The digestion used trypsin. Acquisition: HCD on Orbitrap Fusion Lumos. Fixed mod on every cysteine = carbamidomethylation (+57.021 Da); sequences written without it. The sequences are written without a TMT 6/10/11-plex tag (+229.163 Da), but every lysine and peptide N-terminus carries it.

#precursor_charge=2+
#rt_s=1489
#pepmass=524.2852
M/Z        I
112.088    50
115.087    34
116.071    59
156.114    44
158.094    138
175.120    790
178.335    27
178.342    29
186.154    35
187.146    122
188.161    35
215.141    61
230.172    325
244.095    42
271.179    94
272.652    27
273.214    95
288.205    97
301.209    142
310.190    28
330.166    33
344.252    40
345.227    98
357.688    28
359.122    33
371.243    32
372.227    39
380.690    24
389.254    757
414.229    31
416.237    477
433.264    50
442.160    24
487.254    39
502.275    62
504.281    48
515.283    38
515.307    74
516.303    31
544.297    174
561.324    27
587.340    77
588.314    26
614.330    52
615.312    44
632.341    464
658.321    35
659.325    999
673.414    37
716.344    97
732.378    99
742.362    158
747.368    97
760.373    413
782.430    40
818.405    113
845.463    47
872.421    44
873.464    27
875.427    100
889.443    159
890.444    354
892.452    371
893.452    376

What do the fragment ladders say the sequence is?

The 2+ precursor ion, m/z 524.2852, has neutral mass 1046.556 Da.

Start at 19.018 (water plus a proton) and follow the y series from the C-terminus:
y1 175.120: +156.102 = R
y2 288.205: +113.085 = L/I
y3 389.254: +101.049 = T
y4 504.281: +115.027 = D
y5 632.341: +128.060 = Q
y6 747.368: +115.027 = D
Mass difference, last y ion to MH+: 300.20 = A with the terminal +229.16

In the b series, reading runs from the N-terminus and begins at a proton (1.007):
b1 301.209: +300.202 = A with the terminal +229.16
b2 416.237: +115.028 = D
b3 544.297: +128.060 = Q
b4 659.325: +115.028 = D
b5 760.373: +101.048 = T
b6 873.464: +113.091 = L/I
The gap from the last b ion to the whole peptide (MH+, less water) is 156.09, which corresponds to R

With a calculated mass of 1046.556 Da, ADQDTIR is the matched peptide. These steps cannot tell L from I.

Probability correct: 0.99
Ion assignments:
- 112.09: imm. R-NH3
- 158.09: y1-NH3
- 175.12: y1
- 187.15: int(TI-CO)
- 215.14: int(TI)
- 230.17: intact tag
- 244.10: int(DQ)
- 271.18: y2-NH3
- 273.21: a1
- 288.21: y2
- 301.21: b1
- 330.17: int(DTI)
- 359.12: int(DQD)
- 371.24: y3-H2O
- 372.23: y3-NH3
- 389.25: y3
- 416.24: b2
- 487.25: y4-NH3
- 504.28: y4
- 515.28: precursor-H2O 2+
- 516.30: a3
- 544.30: b3
- 614.33: y5-H2O
- 615.31: y5-NH3
- 632.34: y5
- 659.33: b4
- 732.38: a5
- 742.36: b5-H2O
- 747.37: y6
- 760.37: b5
- 845.46: a6
- 873.46: b6